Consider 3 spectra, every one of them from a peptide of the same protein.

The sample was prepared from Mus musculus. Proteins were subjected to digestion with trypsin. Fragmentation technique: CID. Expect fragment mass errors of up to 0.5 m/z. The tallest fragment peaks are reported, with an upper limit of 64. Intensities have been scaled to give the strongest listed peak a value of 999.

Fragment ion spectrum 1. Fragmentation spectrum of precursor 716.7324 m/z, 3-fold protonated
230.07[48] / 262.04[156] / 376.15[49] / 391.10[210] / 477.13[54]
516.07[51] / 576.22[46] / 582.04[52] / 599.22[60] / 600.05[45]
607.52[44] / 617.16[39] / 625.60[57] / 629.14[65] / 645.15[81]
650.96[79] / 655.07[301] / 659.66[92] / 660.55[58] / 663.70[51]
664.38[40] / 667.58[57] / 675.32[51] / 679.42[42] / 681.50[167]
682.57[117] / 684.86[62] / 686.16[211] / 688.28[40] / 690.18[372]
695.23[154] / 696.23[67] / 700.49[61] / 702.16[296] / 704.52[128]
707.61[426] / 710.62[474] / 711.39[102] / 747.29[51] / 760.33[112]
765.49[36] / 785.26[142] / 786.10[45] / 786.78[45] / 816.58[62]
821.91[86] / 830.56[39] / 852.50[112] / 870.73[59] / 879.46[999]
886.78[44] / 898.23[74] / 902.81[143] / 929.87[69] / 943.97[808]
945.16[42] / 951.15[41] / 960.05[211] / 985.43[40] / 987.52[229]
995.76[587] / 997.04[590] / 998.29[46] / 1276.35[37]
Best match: [TMT6plex]-NTALGVISNWK[TMT6plex]DESR (0.99)
Peak labels:
230.07[48] "n/a" / 262.04[156] "y(2)" / 376.15[49] "n/a" / 391.10[210] "y(3)" / 477.13[54] "n/a"
516.07[51] "b(3)" / 576.22[46] "n/a" / 582.04[52] "n/a" / 599.22[60] "n/a" / 600.05[45] "n/a"
607.52[44] "n/a" / 617.16[39] "n/a" / 625.60[57] "y(8)^2+" / 629.14[65] "b(4)" / 645.15[81] "n/a"
650.96[79] "n/a" / 655.07[301] "n/a" / 659.66[92] "n/a" / 660.55[58] "n/a" / 663.70[51] "n/a"
664.38[40] "n/a" / 667.58[57] "n/a" / 675.32[51] "n/a" / 679.42[42] "n/a" / 681.50[167] "n/a"
682.57[117] "n/a" / 684.86[62] "n/a" / 686.16[211] "b(5)" / 688.28[40] "n/a" / 690.18[372] "n/a"
695.23[154] "n/a" / 696.23[67] "n/a" / 700.49[61] "n/a" / 702.16[296] "n/a" / 704.52[128] "n/a"
707.61[426] "n/a" / 710.62[474] "precursor-H2O^3+" / 711.39[102] "n/a" / 747.29[51] "n/a" / 760.33[112] "y(11)^2+"
765.49[36] "n/a" / 785.26[142] "b(6)" / 786.10[45] "b(6) 13C" / 786.78[45] "n/a" / 816.58[62] "n/a"
821.91[86] "b(11)^2+" / 830.56[39] "n/a" / 852.50[112] "y(13)^2+" / 870.73[59] "n/a" / 879.46[999] "b(12)^2+"
886.78[44] "n/a" / 898.23[74] "b(7)" / 902.81[143] "y(14)^2+" / 929.87[69] "n/a" / 943.97[808] "b(13)^2+"
945.16[42] "n/a" / 951.15[41] "n/a" / 960.05[211] "n/a" / 985.43[40] "b(8)" / 987.52[229] "b(14)^2+"
995.76[587] "n/a" / 997.04[590] "n/a" / 998.29[46] "n/a" / 1276.35[37] "n/a"

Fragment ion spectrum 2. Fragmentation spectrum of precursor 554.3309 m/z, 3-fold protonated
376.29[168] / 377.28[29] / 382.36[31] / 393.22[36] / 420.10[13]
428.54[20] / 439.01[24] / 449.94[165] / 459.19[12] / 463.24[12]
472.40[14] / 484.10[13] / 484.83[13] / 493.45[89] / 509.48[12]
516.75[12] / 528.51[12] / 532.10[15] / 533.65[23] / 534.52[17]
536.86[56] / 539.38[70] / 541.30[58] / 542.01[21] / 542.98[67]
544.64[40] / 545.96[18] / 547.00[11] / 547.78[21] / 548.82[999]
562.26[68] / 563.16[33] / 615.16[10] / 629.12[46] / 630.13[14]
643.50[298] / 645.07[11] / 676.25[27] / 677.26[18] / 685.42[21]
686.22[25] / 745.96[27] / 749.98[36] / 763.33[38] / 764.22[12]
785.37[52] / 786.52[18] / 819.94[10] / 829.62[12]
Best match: [TMT6plex]-NTALGVISNWK[TMT6plex] (0.99)
Peak labels:
376.29[168] "y(1)" / 377.28[29] "y(1) 13C" / 382.36[31] "n/a" / 393.22[36] "b(6)^2+" / 420.10[13] "n/a"
428.54[20] "n/a" / 439.01[24] "n/a" / 449.94[165] "b(7)^2+" / 459.19[12] "n/a" / 463.24[12] "n/a"
472.40[14] "n/a" / 484.10[13] "n/a" / 484.83[13] "n/a" / 493.45[89] "b(8)^2+" / 509.48[12] "n/a"
516.75[12] "n/a" / 528.51[12] "n/a" / 532.10[15] "n/a" / 533.65[23] "n/a" / 534.52[17] "n/a"
536.86[56] "n/a" / 539.38[70] "n/a" / 541.30[58] "n/a" / 542.01[21] "n/a" / 542.98[67] "n/a"
544.64[40] "n/a" / 545.96[18] "n/a" / 547.00[11] "n/a" / 547.78[21] "n/a" / 548.82[999] "n/a"
562.26[68] "y(2)" / 563.16[33] "y(2) 13C" / 615.16[10] "n/a" / 629.12[46] "n/a" / 630.13[14] "n/a"
643.50[298] "b(10)^2+" / 645.07[11] "n/a" / 676.25[27] "y(3)" / 677.26[18] "n/a" / 685.42[21] "n/a"
686.22[25] "b(5)" / 745.96[27] "n/a" / 749.98[36] "n/a" / 763.33[38] "y(4)" / 764.22[12] "y(4) 13C"
785.37[52] "b(6)" / 786.52[18] "b(6) 13C" / 819.94[10] "n/a" / 829.62[12] "n/a"

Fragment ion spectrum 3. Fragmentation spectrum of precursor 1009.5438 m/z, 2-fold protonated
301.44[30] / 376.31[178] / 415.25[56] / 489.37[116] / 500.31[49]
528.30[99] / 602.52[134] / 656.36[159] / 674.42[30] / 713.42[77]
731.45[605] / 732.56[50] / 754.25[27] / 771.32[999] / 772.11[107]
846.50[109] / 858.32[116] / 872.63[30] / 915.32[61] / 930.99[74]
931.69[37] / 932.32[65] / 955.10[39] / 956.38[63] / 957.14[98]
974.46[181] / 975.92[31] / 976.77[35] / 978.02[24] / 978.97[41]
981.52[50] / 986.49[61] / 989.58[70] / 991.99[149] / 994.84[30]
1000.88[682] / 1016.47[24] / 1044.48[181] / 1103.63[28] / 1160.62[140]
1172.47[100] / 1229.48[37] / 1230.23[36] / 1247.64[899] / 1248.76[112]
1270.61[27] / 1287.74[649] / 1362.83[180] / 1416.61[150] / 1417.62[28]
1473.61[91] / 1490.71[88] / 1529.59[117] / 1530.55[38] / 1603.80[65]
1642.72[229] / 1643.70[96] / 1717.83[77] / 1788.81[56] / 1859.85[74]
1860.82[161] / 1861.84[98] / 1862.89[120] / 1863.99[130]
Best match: [TMT6plex]-ANLQDSGEQDELLK[TMT6plex] (0.99)
Peak labels:
301.44[30] "n/a" / 376.31[178] "y(1)" / 415.25[56] "b(2)" / 489.37[116] "y(2)" / 500.31[49] "a(3)"
528.30[99] "b(3)" / 602.52[134] "y(3)" / 656.36[159] "b(4)" / 674.42[30] "n/a" / 713.42[77] "y(4)-H2O"
731.45[605] "y(4)" / 732.56[50] "y(4) 13C" / 754.25[27] "b(5)-NH3" / 771.32[999] "b(5)" / 772.11[107] "n/a"
846.50[109] "y(5)" / 858.32[116] "b(6)" / 872.63[30] "n/a" / 915.32[61] "b(7)" / 930.99[74] "n/a"
931.69[37] "n/a" / 932.32[65] "n/a" / 955.10[39] "n/a" / 956.38[63] "y(6)-H2O" / 957.14[98] "n/a"
974.46[181] "y(6)" / 975.92[31] "n/a" / 976.77[35] "n/a" / 978.02[24] "n/a" / 978.97[41] "n/a"
981.52[50] "n/a" / 986.49[61] "n/a" / 989.58[70] "n/a" / 991.99[149] "n/a" / 994.84[30] "n/a"
1000.88[682] "precursor-H2O^2+" / 1016.47[24] "a(8)" / 1044.48[181] "b(8)" / 1103.63[28] "y(7)" / 1160.62[140] "y(8)"
1172.47[100] "b(9)" / 1229.48[37] "y(9)-H2O" / 1230.23[36] "n/a" / 1247.64[899] "y(9)" / 1248.76[112] "y(9) 13C"
1270.61[27] "b(10)-NH3" / 1287.74[649] "b(10)" / 1362.83[180] "y(10)" / 1416.61[150] "b(11)" / 1417.62[28] "b(11) 13C"
1473.61[91] "y(11)-NH3" / 1490.71[88] "y(11)" / 1529.59[117] "b(12)" / 1530.55[38] "b(12) 13C" / 1603.80[65] "y(12)"
1642.72[229] "b(13)" / 1643.70[96] "b(13) 13C" / 1717.83[77] "y(13)" / 1788.81[56] "n/a" / 1859.85[74] "n/a"
1860.82[161] "n/a" / 1861.84[98] "n/a" / 1862.89[120] "n/a" / 1863.99[130] "n/a"

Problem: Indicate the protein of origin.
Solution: Nitric oxide synthase 1 (Nos1, Q9Z0J4).

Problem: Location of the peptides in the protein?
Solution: ANLQDSGEQDELLK (189-202), NTALGVISNWK (1070-1080), NTALGVISNWKDESR (1070-1084).

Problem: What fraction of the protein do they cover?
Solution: The sequence coverage is 29 of 1429 residues, equal to 2%.